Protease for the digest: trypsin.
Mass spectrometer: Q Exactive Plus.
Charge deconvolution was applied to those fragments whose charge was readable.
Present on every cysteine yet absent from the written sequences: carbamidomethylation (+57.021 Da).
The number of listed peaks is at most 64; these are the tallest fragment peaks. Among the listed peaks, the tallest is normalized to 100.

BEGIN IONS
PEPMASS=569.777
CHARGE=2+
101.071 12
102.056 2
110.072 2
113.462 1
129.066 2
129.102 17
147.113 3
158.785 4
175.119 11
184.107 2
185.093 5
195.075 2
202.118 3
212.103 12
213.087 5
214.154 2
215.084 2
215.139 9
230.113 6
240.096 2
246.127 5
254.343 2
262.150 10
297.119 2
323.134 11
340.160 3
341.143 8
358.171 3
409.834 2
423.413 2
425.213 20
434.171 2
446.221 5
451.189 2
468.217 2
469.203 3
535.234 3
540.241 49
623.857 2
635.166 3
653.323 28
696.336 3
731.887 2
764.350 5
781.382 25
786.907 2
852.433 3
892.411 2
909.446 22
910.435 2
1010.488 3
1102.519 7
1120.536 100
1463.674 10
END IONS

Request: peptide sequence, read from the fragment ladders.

With m/z 569.777 and charge 2+, the precursor has a neutral mass of 1137.539 Da.

y series, C-terminal residue first, counted from water plus a proton (19.018):
y1 175.119: +156.101 = R
y2 262.150: +87.031 = S
y3 425.213: +163.063 = Y
y4 540.241: +115.028 = D
y5 653.323: +113.082 = L/I
y6 781.382: +128.059 = Q
y7 909.446: +128.064 = Q
y8 1010.488: +101.042 = T
Taking the last y ion from MH+ leaves 128.06 = Q

From the N-terminus, the b series, with one proton (1.007) as its origin:
b2 230.113: +229.106 = a gap that may be Q + T (this step gives no order)
b3 358.171: +128.058 = Q

The matching sequence is QTQQIDYSR, which has a calculated mass of 1137.541 Da. The steps do not tell L from I, so the letters chosen there are not shown by the ladders.

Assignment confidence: 0.99
Interpreted peaks: 540.241 (y4) | 653.323 (y5) | 781.382 (y6) | 909.446 (y7) | 425.213 (y3) | 101.071 (a1) | 212.103 (b2-18) | 175.119 (y1) | 262.150 (y2) | 341.143 (b3-17) | 230.113 (b2) | 764.350 (y6-17) | 213.087 (b2-17) | 446.221 (y7-18^2) | 696.336 (b6-18) | 469.203 (b4-17) | 340.160 (b3-18) | 358.171 (b3) | 202.118 (a2) | 1010.488 (y8) | 892.411 (y7-17) | 468.217 (b4-18)